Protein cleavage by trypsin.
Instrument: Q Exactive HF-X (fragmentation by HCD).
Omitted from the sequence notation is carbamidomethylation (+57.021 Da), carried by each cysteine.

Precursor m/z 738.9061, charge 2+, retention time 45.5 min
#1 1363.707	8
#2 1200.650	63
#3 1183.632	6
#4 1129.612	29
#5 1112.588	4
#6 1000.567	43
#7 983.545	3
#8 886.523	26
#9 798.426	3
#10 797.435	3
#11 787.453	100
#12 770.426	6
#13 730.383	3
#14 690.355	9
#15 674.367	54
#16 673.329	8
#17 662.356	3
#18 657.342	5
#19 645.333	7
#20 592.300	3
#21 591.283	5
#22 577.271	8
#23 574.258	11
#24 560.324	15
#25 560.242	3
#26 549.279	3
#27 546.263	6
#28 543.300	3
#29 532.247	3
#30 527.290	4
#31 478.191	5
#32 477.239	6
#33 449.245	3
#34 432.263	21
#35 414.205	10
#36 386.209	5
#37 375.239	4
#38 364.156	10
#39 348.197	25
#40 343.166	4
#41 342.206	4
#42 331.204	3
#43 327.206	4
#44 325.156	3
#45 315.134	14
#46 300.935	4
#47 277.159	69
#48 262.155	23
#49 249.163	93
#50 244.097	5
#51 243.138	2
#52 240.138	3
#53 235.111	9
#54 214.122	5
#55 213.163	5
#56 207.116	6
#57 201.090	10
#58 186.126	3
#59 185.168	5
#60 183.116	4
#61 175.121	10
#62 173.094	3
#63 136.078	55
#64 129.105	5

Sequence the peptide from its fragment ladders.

A precursor at m/z 738.9061 with charge 2+ means a neutral mass of 1475.798 Da.

y fragments, read from the C-terminus, starting with one water and one proton (19.018):
y1 175.121: +156.103 = R
y2 262.155: +87.034 = S
y3 375.239: +113.084 = L/I
y4 432.263: +57.024 = G
y5 560.324: +128.061 = Q
y6 674.367: +114.043 = N
y7 787.453: +113.086 = L/I
y8 886.523: +99.070 = V
y9 1000.567: +114.044 = N
y10 1129.612: +129.045 = E
y11 1200.650: +71.038 = A
y12 1363.707: +163.057 = Y
Final y -> MH+: 113.10 = L/I

Stepping through the b ions from the N-terminus, beginning from a proton (1.007):
b2 277.159: +276.152 = perhaps L/I + Y (order unknown)
b3 348.197: +71.038 = A
b4 477.239: +129.042 = E
b5 591.283: +114.044 = N
b6 690.355: +99.072 = V

The matched peptide reads IYAENVLNQGISR and has a calculated mass of 1475.773 Da. The steps do not tell L from I, so the letters chosen there are not shown by the ladders.

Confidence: 0.99
Marked peaks: 175.121 [y1], 262.155 [y2], 375.239 [y3], 432.263 [y4], 560.324 [y5], 674.367 [y6], 787.453 [y7], 886.523 [y8], 1000.567 [y9], 1129.612 [y10], 1200.650 [y11], 1363.707 [y12], 277.159 [b2], 348.197 [b3], 477.239 [b4], 591.283 [b5], 690.355 [b6], 543.300 [y5-NH3], 657.342 [y6-NH3], 770.426 [y7-NH3], 983.545 [y9-NH3], 1112.588 [y10-NH3], 1183.632 [y11-NH3], 574.258 [b5-NH3], 673.329 [b6-NH3], 249.163 [a2], 449.245 [a4], 662.356 [a6], 173.094 [internal-AE-CO], 185.168 [internal-VL-CO], 186.126 [internal-NV-CO], 201.090 [internal-AE], 207.116 [internal-YA-CO], 213.163 [internal-VL], 214.122 [internal-NV], 235.111 [internal-YA], 244.097 [internal-EN], 315.134 [internal-AEN], 325.156 [internal-ENV-H2O], 327.206 [internal-NVL], 343.166 [internal-ENV], 364.156 [internal-YAE], 386.209 [internal-QGIS], 414.205 [internal-AENV], 136.078 [Y immonium]